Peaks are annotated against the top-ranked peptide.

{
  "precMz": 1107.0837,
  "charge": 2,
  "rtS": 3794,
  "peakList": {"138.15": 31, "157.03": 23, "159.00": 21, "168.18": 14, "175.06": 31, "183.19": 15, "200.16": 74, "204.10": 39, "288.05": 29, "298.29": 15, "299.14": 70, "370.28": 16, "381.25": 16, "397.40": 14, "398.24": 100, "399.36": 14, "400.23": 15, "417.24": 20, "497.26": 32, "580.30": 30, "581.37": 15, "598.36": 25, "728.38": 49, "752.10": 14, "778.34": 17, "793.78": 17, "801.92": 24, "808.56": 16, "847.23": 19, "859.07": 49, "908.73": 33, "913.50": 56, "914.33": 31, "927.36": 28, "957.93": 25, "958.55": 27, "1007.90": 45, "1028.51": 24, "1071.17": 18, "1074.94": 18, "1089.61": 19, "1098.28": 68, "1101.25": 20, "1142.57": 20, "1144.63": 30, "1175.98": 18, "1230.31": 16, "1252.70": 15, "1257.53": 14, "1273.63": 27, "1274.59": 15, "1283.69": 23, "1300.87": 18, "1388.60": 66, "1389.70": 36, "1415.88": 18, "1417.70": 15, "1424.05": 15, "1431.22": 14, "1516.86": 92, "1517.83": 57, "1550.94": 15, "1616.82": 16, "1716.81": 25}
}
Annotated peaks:
* 175.06 = y1 +R
* 288.05 = y2 +I
* 417.24 = y3 +E
* 728.38 = y6 +PTI
* 913.50 = y8 +NA
* 1028.51 = y9 +D
* 1142.57 = y10 +N
* 1273.63 = y11 +M
* 1388.60 = y12 +D
* 1516.86 = y13 +K
* 1716.81 = y15 +TV
* 859.07 = y15(2+)
* 908.73 = y16(2+) +V
* 957.93 = y17(2+) +V
* 1007.90 = y18(2+) +V
* 200.16 = b2 +AQ
* 299.14 = b3 +V
* 398.24 = b4 +V
* 497.26 = b5 +V
* 598.36 = b6 +T
* 157.03 = y1-H2O
* 400.23 = y3-NH3
* 183.19 = b2-NH3
* 381.25 = b4-NH3
* 580.30 = b6-H2O
* 1283.69 = b12-NH3
* 370.28 = a4
* 808.56 = b8-NH3 or y14(2+)
* 1098.28 = p-H2O(2+)
* 399.36 = b4 13C
* 914.33 = y8 13C
* 1274.59 = y11 13C
* 1389.70 = y12 13C
* 1517.83 = y13 13C
Call: AQVVVTVKDMNDNAPTIEIR - very strong
Mods: none
Formula: C94H161N27O32S
Calculated monoisotopic mass: 2212.1522 Da
Bond coverage: 15 of 19
Neutral mass: 2212.153 Da

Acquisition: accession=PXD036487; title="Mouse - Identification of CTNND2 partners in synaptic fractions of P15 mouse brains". Taxonomy: Mus musculus. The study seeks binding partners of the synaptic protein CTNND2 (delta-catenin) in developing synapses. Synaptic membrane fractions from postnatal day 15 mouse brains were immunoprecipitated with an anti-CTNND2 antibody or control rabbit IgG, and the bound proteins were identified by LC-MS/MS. Recorded for this sample: strain: Swiss; material: brain synaptic membrane fraction; time: postnatal day 15. The peptides result from digestion with trypsin. Fragmentation was carried out by HCD, with Orbitrap Fusion as the instrument. Fragment tolerance: 0.5 m/z.